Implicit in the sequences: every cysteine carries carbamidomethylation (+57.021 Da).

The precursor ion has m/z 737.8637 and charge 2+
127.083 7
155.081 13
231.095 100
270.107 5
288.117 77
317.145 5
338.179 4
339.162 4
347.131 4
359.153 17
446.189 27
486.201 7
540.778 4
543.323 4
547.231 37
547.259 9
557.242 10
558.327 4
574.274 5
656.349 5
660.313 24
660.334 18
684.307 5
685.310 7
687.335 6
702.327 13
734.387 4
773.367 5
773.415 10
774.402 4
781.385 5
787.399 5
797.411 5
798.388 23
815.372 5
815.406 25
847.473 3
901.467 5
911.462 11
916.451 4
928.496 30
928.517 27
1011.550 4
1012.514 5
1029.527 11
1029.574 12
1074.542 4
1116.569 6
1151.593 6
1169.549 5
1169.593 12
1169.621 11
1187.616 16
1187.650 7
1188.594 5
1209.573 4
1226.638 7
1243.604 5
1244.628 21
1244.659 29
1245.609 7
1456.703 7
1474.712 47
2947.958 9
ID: QLNM[+15.9949]AQIITSAGPD
Match confidence: 99%
Next best: nothing close
Modifications: oxidation on M4
Molecular formula: C61H103N17O23S
Theoretical neutral mass: 1473.7133 Da
Precursor error: -0.3 ppm
Bond coverage: 8 of 13
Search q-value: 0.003
Peptide ends: one end was not made by the enzyme
Residues whose order the peaks leave open: Q1-A5, P13-D14
Matched peaks:
127.083 7 n/a
155.081 13 int. GP
231.095 100 y(2)
270.107 5 y(3)-H2O
288.117 77 y(3)
317.145 5 int. TSAG
338.179 4 b(3)-H2O
339.162 4 b(3)-NH3
347.131 4 n/a
359.153 17 y(4)
446.189 27 y(5)
486.201 7 b(4)-NH3
540.778 4 n/a
543.323 4 n/a
547.231 37 y(6)
547.259 9 n/a
557.242 10 b(5)-NH3
558.327 4 n/a
574.274 5 b(5)
656.349 5 n/a
660.313 24 y(7)
660.334 18 n/a
684.307 5 b(6)-H2O
685.310 7 b(6)-NH3
687.335 6 n/a
702.327 13 b(6)
734.387 4 n/a
773.367 5 n/a
773.415 10 y(8)
774.402 4 n/a
781.385 5 n/a
787.399 5 n/a
797.411 5 b(7)-H2O
798.388 23 b(7)-NH3
815.372 5 n/a
815.406 25 b(7)
847.473 3 n/a
901.467 5 y(9)
911.462 11 b(8)-NH3
916.451 4 n/a
928.496 30 b(8)
928.517 27 n/a
1011.550 4 n/a
1012.514 5 b(9)-NH3
1029.527 11 b(9)
1029.574 12 n/a
1074.542 4 n/a
1116.569 6 b(10)
1151.593 6 n/a
1169.549 5 n/a
1169.593 12 b(11)-H2O
1169.621 11 n/a
1187.616 16 b(11)
1187.650 7 n/a
1188.594 5 n/a
1209.573 4 n/a
1226.638 7 b(12)-H2O
1243.604 5 n/a
1244.628 21 b(12)
1244.659 29 n/a
1245.609 7 n/a
1456.703 7 n/a
1474.712 47 precursor
2947.958 9 n/a

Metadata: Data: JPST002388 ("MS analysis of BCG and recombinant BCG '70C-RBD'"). Conditions of this sample: organism: Mycobacterium bovis BCG; medium: Sauton medium; extract: SDS-PAGE gel band, in-gel trypsin digest. The proteins underwent trypsin digestion. Instrument used: TripleTOF 5600.